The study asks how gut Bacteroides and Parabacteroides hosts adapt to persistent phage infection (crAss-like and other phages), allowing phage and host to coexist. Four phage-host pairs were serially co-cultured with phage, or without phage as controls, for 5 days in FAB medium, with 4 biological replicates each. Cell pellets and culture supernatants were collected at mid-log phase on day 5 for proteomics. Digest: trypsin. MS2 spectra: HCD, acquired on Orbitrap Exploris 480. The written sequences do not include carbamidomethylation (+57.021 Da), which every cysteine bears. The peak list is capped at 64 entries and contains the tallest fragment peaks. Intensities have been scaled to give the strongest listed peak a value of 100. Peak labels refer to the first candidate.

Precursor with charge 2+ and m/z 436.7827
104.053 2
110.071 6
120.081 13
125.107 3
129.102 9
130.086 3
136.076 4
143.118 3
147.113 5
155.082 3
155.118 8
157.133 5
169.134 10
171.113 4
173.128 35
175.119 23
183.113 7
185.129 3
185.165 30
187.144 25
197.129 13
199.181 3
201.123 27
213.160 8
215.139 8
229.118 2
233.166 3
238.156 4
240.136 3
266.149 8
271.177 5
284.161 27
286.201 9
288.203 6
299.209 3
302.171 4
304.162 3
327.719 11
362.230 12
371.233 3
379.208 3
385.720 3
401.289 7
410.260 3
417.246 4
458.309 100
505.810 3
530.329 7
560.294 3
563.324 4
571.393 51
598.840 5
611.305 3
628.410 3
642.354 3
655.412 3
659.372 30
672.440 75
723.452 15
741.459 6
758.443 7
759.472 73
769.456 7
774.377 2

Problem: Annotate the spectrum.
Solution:
* 175.119 = y1+ +R
* 288.203 = y2+ +L
* 401.289 = y3+ +L
* 458.309 = y4+ +G
* 571.393 = y5+ +I
* 286.201 = y5++
* 672.440 = y6+ +T
* 759.472 = y7+ +S
* 201.123 = b2+ +LS
* 302.171 = b3+ +T
* 271.177 = y2-NH3+
* 655.412 = y6-NH3+
* 327.719 = y6-H2O++
* 741.459 = y7-H2O+
* 371.233 = y7-H2O++
* 183.113 = b2-H2O+
* 284.161 = b3-H2O+
* 173.128 = a2+
* 143.118 = int(IG-CO)
* 171.113 = int(IG)
* 187.144 = int(TI-CO)
* 197.129 = int(TI-H2O)
* 215.139 = int(TI)

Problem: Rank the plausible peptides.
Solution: LSTIGLLR [very high]
Probable second peptide in the scan: LVEIIER, charge 2, m/z 436.27; its peaks: b2+ 213.160, y2+ 304.162, y3+ 417.246, y4+ 530.329, y5+ 659.372, y6+ 758.443